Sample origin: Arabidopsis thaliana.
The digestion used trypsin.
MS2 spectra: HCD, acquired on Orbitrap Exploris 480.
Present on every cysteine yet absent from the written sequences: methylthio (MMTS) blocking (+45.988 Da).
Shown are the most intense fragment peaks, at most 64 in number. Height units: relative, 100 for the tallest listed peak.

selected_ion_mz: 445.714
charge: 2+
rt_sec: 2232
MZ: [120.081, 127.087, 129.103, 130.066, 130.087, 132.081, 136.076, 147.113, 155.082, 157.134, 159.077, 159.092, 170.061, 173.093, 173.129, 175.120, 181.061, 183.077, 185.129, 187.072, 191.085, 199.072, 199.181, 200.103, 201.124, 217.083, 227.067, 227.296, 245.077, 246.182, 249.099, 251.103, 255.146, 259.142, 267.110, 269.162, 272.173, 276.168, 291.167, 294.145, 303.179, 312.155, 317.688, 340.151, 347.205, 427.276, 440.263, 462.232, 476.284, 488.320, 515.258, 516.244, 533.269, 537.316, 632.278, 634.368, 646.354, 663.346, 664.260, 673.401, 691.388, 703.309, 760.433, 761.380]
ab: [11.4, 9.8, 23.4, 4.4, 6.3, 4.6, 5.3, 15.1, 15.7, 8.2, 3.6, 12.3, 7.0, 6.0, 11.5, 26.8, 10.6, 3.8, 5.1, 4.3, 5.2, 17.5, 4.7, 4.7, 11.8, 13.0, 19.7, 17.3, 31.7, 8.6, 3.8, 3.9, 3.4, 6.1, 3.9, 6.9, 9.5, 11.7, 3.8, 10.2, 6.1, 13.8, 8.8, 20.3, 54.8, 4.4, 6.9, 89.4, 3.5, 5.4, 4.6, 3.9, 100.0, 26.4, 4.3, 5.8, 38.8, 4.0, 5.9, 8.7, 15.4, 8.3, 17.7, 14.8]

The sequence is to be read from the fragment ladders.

The precursor has m/z 445.714 and charge 2+, which gives a neutral mass of 889.413 Da.

y series, read from the C-terminus, starting from water plus a proton (19.018):
y1 175.120: +156.102 = R
y2 276.168: +101.048 = T
y3 347.205: +71.037 = A
y4 462.232: +115.027 = D
y5 533.269: +71.037 = A
y6 646.354: +113.085 = L/I
y7 761.380: +115.026 = D
Taking the last y ion from MH+ leaves 129.04 = E

Calculated mass 889.414 Da; matched peptide EDLADATR. Caveat: nothing in these steps tells L from I.

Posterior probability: 99%
Assignments: 533.269 = y5; 462.232 = y4; 347.205 = y3; 646.354 = y6; 245.077 = b2; 175.120 = y1; 340.151 = b3-18; 227.067 = b2-18; 155.082 = internal-AT-18; 761.380 = y7; 217.083 = a2; 276.168 = y2; 157.134 = internal-LA-28; 259.142 = y2-17; 173.093 = internal-AT; 185.129 = internal-LA; 515.258 = y5-18; 187.072 = internal-AD; 516.244 = y5-17; 159.077 = internal-AD-28